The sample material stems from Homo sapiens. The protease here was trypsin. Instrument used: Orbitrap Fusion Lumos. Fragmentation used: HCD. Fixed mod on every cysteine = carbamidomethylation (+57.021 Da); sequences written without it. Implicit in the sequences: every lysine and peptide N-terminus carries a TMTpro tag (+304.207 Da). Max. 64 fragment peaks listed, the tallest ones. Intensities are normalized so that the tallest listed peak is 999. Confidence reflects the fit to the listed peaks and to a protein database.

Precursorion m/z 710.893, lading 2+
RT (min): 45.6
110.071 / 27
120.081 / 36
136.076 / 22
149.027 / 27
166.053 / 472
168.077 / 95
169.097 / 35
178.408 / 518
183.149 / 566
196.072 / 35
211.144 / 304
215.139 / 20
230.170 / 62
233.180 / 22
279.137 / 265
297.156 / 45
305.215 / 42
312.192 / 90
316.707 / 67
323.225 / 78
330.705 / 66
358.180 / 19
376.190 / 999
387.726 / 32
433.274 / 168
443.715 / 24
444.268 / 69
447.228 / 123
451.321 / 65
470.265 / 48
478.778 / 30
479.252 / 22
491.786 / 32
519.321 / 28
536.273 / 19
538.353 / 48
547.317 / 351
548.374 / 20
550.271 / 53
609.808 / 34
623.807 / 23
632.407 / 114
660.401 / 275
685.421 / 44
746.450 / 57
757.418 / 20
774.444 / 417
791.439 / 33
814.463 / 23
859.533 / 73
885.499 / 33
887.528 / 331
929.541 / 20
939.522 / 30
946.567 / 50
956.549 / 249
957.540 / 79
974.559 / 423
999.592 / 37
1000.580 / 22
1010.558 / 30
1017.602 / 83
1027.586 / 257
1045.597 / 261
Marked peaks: 376.190 (y3); 183.149 (internal PI-CO); 166.053 (y1); 974.559 (b6); 774.444 (b4); 547.317 (b2); 887.528 (b5); 211.144 (internal PI); 660.401 (b3); 279.137 (y2); 1045.597 (b7); 1027.586 (b7-H2O); 956.549 (b6-H2O); 433.274 (b1); 447.228 (y4); 632.407 (a3); 312.192 (y3-CH4SO); 1017.602 (a7); 957.540 (b6-NH3); 859.533 (a5); 746.450 (a4); 946.567 (a6); 305.215 (cleaved tag); 169.097 (internal AP); 519.321 (a2); 215.139 (y2-CH4SO); 757.418 (b4-NH3); 358.180 (y3-H2O)
Possible identities:
1. QNINLSAPIM(ox) [99%]
Modifications: oxidation on M10
Monoisotopic mass: 1419.7716 Da
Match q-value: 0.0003
Neutral mass: 1419.771 Da
Order taken from the database: none